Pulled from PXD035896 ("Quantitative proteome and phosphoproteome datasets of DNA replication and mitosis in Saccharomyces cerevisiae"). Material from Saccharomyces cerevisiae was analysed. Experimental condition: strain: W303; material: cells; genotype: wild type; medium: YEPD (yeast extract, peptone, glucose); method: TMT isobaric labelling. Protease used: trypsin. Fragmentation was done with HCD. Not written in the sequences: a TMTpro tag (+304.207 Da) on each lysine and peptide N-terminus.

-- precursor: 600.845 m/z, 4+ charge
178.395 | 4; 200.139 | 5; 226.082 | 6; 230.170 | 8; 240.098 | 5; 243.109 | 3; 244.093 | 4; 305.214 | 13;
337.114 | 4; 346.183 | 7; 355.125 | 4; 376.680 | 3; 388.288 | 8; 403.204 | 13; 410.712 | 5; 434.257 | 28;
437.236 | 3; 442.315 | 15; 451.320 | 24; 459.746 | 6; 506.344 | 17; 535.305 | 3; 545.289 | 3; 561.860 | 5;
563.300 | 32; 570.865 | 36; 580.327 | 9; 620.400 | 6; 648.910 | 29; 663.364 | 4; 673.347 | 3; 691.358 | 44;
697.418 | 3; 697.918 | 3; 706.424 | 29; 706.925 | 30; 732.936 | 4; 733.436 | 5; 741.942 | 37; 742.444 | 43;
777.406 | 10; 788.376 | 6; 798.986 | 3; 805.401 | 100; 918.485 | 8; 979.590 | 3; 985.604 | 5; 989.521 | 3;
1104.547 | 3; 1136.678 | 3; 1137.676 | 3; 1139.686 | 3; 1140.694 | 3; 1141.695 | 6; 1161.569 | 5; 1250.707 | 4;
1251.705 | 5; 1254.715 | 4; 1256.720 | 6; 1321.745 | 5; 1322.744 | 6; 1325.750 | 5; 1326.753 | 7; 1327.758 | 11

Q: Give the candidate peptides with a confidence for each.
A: EEQNIADGVEQKK [0.99]

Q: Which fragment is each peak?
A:
243.109: int(QN)
244.093: int(ADG)
305.214: intact tag
434.257: b1
442.315: y2²⁺
451.320: y1
506.344: y3²⁺
535.305: a2
545.289: b2-H2O
561.860: y4-H2O²⁺
563.300: b2
570.865: y4²⁺
620.400: y5²⁺
648.910: y6²⁺
663.364: a3
673.347: b3-H2O
691.358: b3
697.418: y7-H2O²⁺
697.918: y7-H2O²⁺ iso1
706.424: y7²⁺
706.925: y7²⁺ iso1
732.936: y8-H2O²⁺
733.436: y8-NH3²⁺
741.942: y8²⁺
742.444: y8²⁺ iso1
777.406: a4
788.376: b4-NH3
805.401: b4
918.485: b5
989.521: b6
1104.547: b7
1161.569: b8

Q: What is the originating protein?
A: Protein ZEO1 (ZEO1, Q08245), residues 58 to 70.

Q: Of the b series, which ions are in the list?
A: b1, b2, b3, b4, b5, b6, b7 and b8.